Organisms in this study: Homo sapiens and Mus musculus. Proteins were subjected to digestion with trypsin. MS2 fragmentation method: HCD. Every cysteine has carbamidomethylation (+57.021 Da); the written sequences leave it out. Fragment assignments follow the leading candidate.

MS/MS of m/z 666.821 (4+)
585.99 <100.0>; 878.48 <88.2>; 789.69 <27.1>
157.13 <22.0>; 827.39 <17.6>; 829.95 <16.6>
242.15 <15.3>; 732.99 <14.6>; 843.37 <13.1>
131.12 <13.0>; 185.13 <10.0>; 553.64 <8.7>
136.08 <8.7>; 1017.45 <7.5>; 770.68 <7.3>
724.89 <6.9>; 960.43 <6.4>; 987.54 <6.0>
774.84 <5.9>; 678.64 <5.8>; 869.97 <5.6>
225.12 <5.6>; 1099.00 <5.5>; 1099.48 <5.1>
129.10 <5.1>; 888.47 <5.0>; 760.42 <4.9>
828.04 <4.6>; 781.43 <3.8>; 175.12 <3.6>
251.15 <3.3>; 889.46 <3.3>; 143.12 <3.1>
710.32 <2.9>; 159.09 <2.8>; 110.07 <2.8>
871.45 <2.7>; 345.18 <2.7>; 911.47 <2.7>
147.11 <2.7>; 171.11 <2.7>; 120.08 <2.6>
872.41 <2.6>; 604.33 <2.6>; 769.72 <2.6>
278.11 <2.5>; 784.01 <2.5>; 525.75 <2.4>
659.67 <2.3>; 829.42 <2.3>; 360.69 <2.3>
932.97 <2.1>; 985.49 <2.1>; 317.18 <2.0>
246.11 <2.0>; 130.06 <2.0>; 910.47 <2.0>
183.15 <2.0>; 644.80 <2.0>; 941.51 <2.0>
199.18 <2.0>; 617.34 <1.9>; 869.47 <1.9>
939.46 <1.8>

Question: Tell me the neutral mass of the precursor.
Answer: Multiplying (m/z − 1.00728) by 4 gives a neutral mass of 2663.255 Da.

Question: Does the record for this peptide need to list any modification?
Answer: No.

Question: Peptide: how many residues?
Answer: 23 amino acid residues.

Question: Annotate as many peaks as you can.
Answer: y1 = 175.12 | y5++ = 360.69 | y9++ = 525.75 | y11++ = 644.80 | y12++ = 710.32 | y13++ = 774.84 | y14++ = 843.37 | y16++ = 960.43 | y17++ = 1017.45 | y17+++ = 678.64 | y18+++ = 732.99 | y19+++ = 770.68 | y20+++ = 789.69 | y21+++ = 827.39 | b2 = 185.13 | a2 = 157.13 | immonium H = 110.07 | immonium Y = 136.08

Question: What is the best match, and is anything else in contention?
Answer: {"AIIGLYNYAHEMTHGASDREYPR": "firm, 99%"}

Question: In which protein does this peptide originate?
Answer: Nck-associated protein 1 (NCKAP1, Q9Y2A7, Homo sapiens), residues 155 to 177 (shared; other genes: 1).

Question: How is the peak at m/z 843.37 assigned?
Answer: The peak at m/z 843.37 is y14++: the last 14 residues (HEMTHGASDREYPR), charge 2+.

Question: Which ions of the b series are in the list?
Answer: b2.

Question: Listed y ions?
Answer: y1, y5, y9, y11, y12, y13, y14, y16, y17, y18, y19, y20 and y21.